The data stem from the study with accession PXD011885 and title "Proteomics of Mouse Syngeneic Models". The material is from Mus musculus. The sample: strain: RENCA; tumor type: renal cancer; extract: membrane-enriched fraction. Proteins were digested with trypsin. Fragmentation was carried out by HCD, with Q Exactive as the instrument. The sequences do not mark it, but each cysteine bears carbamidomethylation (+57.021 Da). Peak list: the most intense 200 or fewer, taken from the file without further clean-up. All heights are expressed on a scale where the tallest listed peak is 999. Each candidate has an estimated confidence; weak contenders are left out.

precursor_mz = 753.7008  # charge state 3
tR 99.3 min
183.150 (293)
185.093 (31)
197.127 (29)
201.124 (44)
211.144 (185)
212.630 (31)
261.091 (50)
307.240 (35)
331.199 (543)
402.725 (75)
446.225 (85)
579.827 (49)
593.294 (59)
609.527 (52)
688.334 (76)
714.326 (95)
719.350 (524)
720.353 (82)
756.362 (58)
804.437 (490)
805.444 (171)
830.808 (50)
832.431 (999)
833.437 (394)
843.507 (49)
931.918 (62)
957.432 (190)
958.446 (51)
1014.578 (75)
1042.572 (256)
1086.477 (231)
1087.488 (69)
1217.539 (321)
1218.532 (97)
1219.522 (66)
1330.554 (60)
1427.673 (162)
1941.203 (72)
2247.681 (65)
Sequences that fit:
* YREVNGLPIMESNYFDPSK	near certain
Chemical formula: C101H151N25O32S | Monoisotopic mass: 2258.0678 Da | Bond coverage: 9 of 18 | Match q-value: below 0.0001 | Protein's organism: Mus musculus | Neutral mass: 2258.081 Da | Residues whose order the peaks leave open: Y1-G6, P8-I9, S12-N13, P17-K19
Annotated peaks: y3 (331.199), y4 (446.225), y5 (593.294), y6 (756.362), y8 (957.432), y9 (1086.477), y12 (1427.673), y12(2+) (714.326), b6 (719.350), b7 (832.431), b9 (1042.572), a7 (804.437), a9 (1014.578), internal LP-CO (183.150), internal PS (185.093), internal LP (211.144), internal ME (261.091), b6 isotope (720.353), a7 isotope (805.444), b7 isotope (833.437), y9 isotope (1087.488)